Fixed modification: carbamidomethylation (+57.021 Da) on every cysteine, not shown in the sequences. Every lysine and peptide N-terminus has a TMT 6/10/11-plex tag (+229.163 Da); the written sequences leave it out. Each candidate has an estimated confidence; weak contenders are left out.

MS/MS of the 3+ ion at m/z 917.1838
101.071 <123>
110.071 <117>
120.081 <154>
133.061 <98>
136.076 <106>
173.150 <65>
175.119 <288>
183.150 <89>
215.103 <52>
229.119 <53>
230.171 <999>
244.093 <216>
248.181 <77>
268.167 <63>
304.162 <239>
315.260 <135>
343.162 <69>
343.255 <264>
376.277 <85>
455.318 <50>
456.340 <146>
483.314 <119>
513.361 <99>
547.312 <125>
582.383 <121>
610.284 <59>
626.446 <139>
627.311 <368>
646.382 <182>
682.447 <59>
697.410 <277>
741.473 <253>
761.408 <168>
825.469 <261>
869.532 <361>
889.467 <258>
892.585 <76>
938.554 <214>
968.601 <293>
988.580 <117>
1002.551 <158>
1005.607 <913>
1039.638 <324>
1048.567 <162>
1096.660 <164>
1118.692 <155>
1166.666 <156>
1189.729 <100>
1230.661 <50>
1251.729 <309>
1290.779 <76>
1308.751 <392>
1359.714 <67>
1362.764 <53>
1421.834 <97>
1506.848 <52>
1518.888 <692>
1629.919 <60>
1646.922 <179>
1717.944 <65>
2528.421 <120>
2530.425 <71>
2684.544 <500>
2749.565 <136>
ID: IIGLDQVAGM(ox)SETALPGAFKTR, 99%
Molecular formula: C116[13C]8H207N29[15N]2O36S
Precursor error: +1.7 ppm
Cleavages seen: 15 of 21
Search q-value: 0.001
Observed mass: 2748.530 Da
Residues the ladder does not order: S11-E12, P16-T21
Marked peaks:
m/z 101.071: imm. Q
m/z 120.081: imm. F
m/z 175.119: y1
m/z 230.171: cleaved tag
m/z 268.167: int. LPG
m/z 315.260: a1
m/z 343.162: int. DQV
m/z 343.255: b1
m/z 456.340: b2
m/z 513.361: b3
m/z 626.446: b4
m/z 741.473: b5
m/z 869.532: b6
m/z 968.601: b7
m/z 988.580: y7-NH3
m/z 1005.607: y7
m/z 1039.638: b8
m/z 1096.660: b9
m/z 1118.692: y8
m/z 1189.729: y9
m/z 1290.779: y10
m/z 1506.848: y12
m/z 1646.922: y14-CH4SO
m/z 1717.944: y15-CH4SO

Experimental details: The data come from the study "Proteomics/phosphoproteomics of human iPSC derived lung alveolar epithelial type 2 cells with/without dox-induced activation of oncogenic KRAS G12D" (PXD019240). The sample was obtained from Homo sapiens. Experimental condition: strain: iPSC line with NKX2-1 GFP and SFTPC tdTomato reporters; material: iPSC-derived alveolar epithelial type 2 cells; genotype: doxycycline-inducible KRAS G12D in AAVS1; extract: whole proteome; tmt mix: doxycycline vs vehicle. The peptides come from proteins digested with trypsin. Measurements were performed with Q Exactive HF-X as the instrument. These are deconvoluted peaks, so an ion of higher charge, the precursor included, can appear at its 1+ m/z.